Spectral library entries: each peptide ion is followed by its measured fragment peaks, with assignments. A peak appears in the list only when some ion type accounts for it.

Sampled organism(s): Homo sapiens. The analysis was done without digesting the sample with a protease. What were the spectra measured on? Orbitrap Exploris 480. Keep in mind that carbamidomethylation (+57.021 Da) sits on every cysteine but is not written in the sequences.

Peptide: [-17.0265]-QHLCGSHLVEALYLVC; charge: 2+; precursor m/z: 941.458
101.07 : 3 [imm(Q)]
102.06 : 6 [imm(E)]
110.07 : 7 [imm(H)]
133.04 : 4 [imm(C(cam))]
136.08 : 24 [imm(Y)]
179.05 : 32 [y1]
277.16 : 5 [internal LY]
278.12 : 29 [y2]
391.20 : 6 [y3]
508.24 : 3 [b9²⁺]
554.27 : 4 [y4]
572.77 : 15 [b10²⁺]
608.28 : 100 [b11²⁺]
664.83 : 50 [b12²⁺]
746.36 : 31 [b13²⁺]
802.90 : 7 [b14²⁺]
916.41 : 6 [b8]
1015.48 : 9 [b9]
1144.52 : 8 [b10]
1215.57 : 21 [b11]
1328.65 : 30 [b12]
1491.71 : 18 [b13]
1604.80 : 11 [b14]
1703.87 : 3 [b15]
Assignment confidence: 0.99

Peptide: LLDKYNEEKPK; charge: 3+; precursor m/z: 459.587
129.10 : 49 [y1-H2O]
136.08 : 8 [imm(Y)]
199.18 : 55 [a2]
227.18 : 11 [b2]
244.13 : 9 [internal DK]
244.17 : 24 [y2]
372.26 : 6 [y3]
501.31 : 6 [y4]
518.28 : 24 [y8²⁺]
566.79 : 14 [y9-H2O²⁺]
567.28 : 17 [y9-NH3²⁺]
575.79 : 100 [y9²⁺]
623.33 : 13 [y10-H2O²⁺]
623.83 : 13 [y10-NH3²⁺]
632.33 : 95 [y10²⁺]
744.39 : 15 [y6]
907.45 : 31 [y7]
Assignment confidence: 0.99

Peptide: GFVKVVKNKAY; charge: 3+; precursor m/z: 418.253
120.08 : 54 [imm(F)]
136.08 : 30 [imm(Y)]
177.10 : 100 [a2]
182.08 : 20 [y1]
205.10 : 19 [b2]
228.17 : 13 [internal VK]
243.15 : 7 [internal KN]
253.12 : 6 [y2]
327.24 : 7 [internal VKV]
399.24 : 19 [y10³⁺]
475.29 : 30 [y8²⁺]
495.26 : 12 [y4]
516.32 : 6 [y9-NH3²⁺]
524.83 : 63 [y9²⁺]
531.33 : 13 [b5]
536.34 : 6 [b10²⁺]
623.35 : 13 [y5]
630.40 : 6 [b6]
722.43 : 10 [y6]
821.49 : 19 [y7]
Assignment confidence: 0.99

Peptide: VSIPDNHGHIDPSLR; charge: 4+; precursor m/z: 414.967
159.11 : 14 [a2]
173.13 : 100 [internal SI-CO]
175.12 : 5 [y1]
187.11 : 10 [b2]
201.12 : 18 [internal SI]
236.65 : 8 [y4²⁺]
453.23 : 97 [y12³⁺]
472.29 : 86 [y4]
490.92 : 8 [y13³⁺]
516.27 : 5 [y9²⁺]
573.30 : 11 [y10²⁺]
587.32 : 13 [y5]
630.81 : 14 [y11²⁺]
658.27 : 9 [internal PDNHGH]
670.33 : 5 [y12-H2O²⁺]
670.82 : 7 [y12-NH3²⁺]
671.32 : 7 [y12-NH3²⁺ iso1]
679.33 : 98 [y12²⁺]
700.41 : 7 [y6]
837.46 : 4 [y7]
894.48 : 10 [y8]
Assignment confidence: 0.99

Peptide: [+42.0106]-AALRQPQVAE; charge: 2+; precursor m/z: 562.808
102.06 : 12 [imm(E)]
130.05 : 22 [y1-H2O]
148.06 : 49 [y1]
171.11 : 10 [internal VA]
185.10 : 10 [b2]
219.10 : 61 [y2]
226.12 : 17 [internal QP]
298.18 : 9 [b3]
404.23 : 32 [b7²⁺]
453.76 : 16 [b8²⁺]
454.28 : 20 [b4]
510.28 : 10 [internal RQPQ]
543.28 : 10 [y5]
582.34 : 54 [b5]
779.46 : 8 [a7]
807.45 : 100 [b7]
827.44 : 14 [y7]
878.52 : 32 [a8]
906.52 : 67 [b8]
977.56 : 17 [b9]
Assignment confidence: 0.99